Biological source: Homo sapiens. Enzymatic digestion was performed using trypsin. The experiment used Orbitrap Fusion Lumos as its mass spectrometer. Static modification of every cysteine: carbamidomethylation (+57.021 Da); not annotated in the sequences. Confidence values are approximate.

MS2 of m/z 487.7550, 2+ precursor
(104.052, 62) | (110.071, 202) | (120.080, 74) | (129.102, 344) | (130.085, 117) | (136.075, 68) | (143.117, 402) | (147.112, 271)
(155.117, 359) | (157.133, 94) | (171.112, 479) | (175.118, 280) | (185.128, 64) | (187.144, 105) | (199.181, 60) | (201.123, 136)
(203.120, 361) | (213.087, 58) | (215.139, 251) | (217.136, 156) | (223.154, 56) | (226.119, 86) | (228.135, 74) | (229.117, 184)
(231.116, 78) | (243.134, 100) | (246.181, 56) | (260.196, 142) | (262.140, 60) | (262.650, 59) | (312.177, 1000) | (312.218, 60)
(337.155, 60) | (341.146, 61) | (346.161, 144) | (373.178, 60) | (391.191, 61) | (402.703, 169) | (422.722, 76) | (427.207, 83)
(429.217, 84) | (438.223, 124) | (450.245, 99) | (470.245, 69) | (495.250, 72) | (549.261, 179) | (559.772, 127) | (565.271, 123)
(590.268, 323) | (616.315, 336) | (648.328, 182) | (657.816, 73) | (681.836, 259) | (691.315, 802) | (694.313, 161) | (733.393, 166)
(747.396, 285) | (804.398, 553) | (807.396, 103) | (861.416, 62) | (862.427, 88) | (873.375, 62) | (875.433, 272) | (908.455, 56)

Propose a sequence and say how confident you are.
{"VALTYDHR": "secure, 99%"}

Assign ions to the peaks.
y2 312.177 | y5 691.315 | y6 804.398 | b2 171.112 | a2 143.117 | y4 590.268 | y1 175.118 | y7 875.433 | internal LT 215.139 | imm(H) 110.071 | y6^2 402.703 | y5^2 346.161 | y7^2 438.223 | internal LT-CO 187.144 | internal AL-CO 157.133 | y7-H2O^2 429.217 | y3 427.207 | imm(Y) 136.075 | internal AL 185.128 | y5-H2O^2 337.155

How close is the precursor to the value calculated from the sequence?
m/z (calc) = 487.7563; error = -2.7 ppm.

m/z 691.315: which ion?
The peak at m/z 691.315 is assigned to y5, which represents the last 5 residues (TYDHR), charge 1+.